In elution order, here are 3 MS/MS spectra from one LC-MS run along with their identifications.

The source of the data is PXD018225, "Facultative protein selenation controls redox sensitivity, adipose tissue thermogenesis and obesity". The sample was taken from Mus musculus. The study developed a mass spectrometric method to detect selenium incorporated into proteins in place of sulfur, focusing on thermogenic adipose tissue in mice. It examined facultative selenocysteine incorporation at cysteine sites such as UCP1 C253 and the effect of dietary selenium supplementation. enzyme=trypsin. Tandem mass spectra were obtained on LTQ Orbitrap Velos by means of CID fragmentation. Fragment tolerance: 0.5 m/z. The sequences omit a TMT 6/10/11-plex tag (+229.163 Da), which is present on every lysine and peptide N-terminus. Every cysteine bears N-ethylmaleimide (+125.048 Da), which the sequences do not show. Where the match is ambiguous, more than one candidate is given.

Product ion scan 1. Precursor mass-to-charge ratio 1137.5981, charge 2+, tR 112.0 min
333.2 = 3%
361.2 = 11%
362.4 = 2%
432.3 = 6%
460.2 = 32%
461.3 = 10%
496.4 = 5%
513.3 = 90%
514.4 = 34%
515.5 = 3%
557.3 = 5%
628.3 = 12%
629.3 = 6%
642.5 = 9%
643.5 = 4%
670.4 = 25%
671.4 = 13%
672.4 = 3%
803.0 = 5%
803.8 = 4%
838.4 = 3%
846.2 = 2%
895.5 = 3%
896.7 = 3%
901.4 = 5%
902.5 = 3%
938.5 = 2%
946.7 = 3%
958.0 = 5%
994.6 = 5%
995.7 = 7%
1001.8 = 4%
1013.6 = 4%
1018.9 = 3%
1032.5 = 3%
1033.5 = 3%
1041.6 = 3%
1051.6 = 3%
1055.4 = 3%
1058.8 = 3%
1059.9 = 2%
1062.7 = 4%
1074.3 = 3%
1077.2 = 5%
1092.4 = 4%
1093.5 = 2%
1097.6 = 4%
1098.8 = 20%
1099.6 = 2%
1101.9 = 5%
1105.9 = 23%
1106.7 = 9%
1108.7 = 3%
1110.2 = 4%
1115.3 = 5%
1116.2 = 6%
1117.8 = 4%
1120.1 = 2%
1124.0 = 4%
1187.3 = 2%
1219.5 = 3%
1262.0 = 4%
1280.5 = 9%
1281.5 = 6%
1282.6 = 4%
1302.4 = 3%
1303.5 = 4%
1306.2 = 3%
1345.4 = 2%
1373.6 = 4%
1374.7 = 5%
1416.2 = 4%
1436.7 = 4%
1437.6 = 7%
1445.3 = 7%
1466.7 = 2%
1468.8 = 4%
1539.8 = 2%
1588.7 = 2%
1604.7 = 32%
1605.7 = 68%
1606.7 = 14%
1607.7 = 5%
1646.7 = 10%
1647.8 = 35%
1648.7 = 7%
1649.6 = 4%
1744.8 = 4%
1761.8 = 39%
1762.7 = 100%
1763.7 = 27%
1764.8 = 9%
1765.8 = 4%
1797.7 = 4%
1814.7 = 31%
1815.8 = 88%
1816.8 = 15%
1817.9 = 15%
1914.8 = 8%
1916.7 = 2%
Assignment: MVPIPAGVFTMGTDDPQIR, 0.99
Calculated monoisotopic mass: 2273.1751 Da
Species: Mus musculus
Stretches of unproven order: P5-A6, F9-T10, G12-D14, P16-R19
Identified fragments: y4 = 513.3, y5 +D = 628.3, y8 +GTD = 901.4, y9 +M = 1032.5, y11 +FT = 1280.5, y13 +GV = 1436.7, y15 +PA = 1604.7, y17 +PI = 1814.7, b1 +M = 361.2, b2 +V = 460.2, b3 +P = 557.3, b4 +I = 670.4, b6 +PA = 838.4, b7 +G = 895.5, b8 +V = 994.6, b11 +FTM = 1373.6, b14 +GTD = 1646.7, b15 +D = 1761.8, a1 = 333.2, a2 = 432.3, a4 = 642.5, b1+i = 362.4, b2+i = 461.3, y4+i = 514.4, y5+i = 629.3, b4+i = 671.4, y8+i = 902.5, y11+i = 1281.5

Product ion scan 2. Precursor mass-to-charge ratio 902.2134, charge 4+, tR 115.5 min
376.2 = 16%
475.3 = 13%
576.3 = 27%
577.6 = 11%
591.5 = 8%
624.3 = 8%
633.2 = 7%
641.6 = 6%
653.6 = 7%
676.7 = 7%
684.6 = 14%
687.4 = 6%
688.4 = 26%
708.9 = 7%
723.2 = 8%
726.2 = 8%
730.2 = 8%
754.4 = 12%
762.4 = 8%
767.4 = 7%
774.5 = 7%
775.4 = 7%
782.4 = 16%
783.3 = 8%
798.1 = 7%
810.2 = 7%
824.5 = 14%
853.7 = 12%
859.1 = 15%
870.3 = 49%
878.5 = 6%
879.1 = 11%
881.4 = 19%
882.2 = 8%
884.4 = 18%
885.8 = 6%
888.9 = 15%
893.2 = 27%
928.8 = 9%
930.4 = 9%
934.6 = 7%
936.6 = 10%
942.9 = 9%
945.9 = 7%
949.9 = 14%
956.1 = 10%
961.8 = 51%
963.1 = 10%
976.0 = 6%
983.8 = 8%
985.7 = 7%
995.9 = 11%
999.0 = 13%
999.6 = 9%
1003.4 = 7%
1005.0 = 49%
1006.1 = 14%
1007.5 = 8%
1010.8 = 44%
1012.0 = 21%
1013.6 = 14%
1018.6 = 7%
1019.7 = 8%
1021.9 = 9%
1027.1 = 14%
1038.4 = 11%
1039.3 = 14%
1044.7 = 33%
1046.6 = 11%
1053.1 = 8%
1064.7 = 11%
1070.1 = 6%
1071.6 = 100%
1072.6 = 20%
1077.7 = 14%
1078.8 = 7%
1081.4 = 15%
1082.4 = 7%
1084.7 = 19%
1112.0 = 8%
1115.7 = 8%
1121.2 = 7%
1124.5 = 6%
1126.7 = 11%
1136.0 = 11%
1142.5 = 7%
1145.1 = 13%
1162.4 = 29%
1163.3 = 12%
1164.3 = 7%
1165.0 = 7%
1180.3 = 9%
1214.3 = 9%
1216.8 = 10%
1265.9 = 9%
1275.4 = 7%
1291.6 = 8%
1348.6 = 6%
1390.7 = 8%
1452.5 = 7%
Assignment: CAPGVVGPTEADIDFDIIRNDNDTFTVK, 0.90
Calculated monoisotopic mass: 3604.8125 Da
Species: Mus musculus
Stretches of unproven order: C1-V5, G7-A11, D12-I18, R19-D23, T24-F25
Identified fragments: y1 +K = 376.2, y2 +V = 475.3, y3 +T = 576.3, y5 +TF = 824.5, y17²⁺ = 1136.0, b5 = 782.4, b6 +V = 881.4, b18²⁺ = 1084.7, y17-H2O²⁺ = 1126.7, a5 = 754.4, a8 = 1007.5, b5+i = 783.3, b6+i = 882.2

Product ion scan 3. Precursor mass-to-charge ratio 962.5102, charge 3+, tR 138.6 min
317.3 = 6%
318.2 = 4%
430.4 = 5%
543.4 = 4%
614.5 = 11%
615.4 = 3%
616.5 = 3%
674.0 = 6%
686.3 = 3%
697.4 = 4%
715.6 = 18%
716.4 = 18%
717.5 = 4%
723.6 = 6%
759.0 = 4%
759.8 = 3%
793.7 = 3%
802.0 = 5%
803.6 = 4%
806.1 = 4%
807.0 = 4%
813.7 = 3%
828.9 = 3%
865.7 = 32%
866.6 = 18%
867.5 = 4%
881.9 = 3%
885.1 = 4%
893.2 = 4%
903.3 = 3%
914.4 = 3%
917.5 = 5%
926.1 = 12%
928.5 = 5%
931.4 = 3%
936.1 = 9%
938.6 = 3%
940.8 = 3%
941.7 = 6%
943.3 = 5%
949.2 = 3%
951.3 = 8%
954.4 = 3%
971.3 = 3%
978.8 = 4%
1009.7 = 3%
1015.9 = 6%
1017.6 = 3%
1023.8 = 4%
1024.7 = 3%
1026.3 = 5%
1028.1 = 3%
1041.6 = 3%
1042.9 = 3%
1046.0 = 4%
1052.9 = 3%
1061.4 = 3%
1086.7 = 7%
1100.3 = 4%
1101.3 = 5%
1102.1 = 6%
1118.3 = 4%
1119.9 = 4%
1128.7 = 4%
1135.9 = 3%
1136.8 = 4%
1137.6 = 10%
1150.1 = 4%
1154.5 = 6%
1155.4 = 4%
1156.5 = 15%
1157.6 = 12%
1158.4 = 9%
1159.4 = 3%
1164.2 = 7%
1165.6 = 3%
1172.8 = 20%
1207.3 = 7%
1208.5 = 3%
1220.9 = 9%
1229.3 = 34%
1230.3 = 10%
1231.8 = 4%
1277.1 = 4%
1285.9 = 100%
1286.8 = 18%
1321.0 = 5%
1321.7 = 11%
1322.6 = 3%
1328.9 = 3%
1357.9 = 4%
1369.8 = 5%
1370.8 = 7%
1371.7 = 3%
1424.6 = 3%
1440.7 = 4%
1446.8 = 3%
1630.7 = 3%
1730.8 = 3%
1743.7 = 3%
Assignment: LASLTPGFSGADVANVCNEAALIAAR, 0.90
Calculated monoisotopic mass: 2884.4956 Da
Species: Mus musculus
Stretches of unproven order: L1-T5, P6-A11, D12-V13, N15-V16, N18-A21, A24-R26
Identified fragments: y3 +AAR = 317.3, y4 +I = 430.4, y5 +L = 543.4, y9 = 928.5, y10 +C = 1156.5, y12 +NV = 1369.8, y13 +A = 1440.7, b5 = 715.6, b11 = 1231.8, b16²⁺ = 865.7, y6 or b4 = 614.5, y10+i = 1157.6